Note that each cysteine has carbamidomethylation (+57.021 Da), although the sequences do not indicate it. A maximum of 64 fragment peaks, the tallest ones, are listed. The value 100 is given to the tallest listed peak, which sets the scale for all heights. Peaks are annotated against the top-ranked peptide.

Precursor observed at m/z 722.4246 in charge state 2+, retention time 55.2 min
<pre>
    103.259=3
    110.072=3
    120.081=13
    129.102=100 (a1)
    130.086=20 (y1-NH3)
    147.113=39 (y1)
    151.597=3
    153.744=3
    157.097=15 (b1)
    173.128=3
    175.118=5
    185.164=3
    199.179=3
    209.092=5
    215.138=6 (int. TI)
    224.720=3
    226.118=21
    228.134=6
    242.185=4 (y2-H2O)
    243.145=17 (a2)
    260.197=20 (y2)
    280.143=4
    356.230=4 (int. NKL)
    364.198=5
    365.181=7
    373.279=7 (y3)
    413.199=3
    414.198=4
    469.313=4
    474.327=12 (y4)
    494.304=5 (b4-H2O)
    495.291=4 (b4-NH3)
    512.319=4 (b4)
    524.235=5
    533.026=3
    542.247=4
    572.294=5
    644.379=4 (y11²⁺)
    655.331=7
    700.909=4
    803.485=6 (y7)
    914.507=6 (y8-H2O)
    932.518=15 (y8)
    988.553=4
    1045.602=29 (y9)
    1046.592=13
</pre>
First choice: (+43.01)-LNKLEDTITLIK
Confidence: secure, 99%
Mods: carbamylation on the N-terminus | Elemental formula: C64H114N16O21 | Precursor mass error: +0.1 ppm | Bonds covered: 8 of 11 | Protein match: Protein arginine N-methyltransferase 3 (PRMT3, O60678) | Residues the ladder does not order: N2-K3, D6-I8

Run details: Sample source (organism): Homo sapiens. The sample: material: lung tissue; clinical group: lung squamous cell carcinoma tumor; method: label-free LC-MS/MS, Q Exactive, basic reversed-phase fractionation; fraction: bRPLC fraction 03. Enzyme: trypsin. Fragmentation: HCD.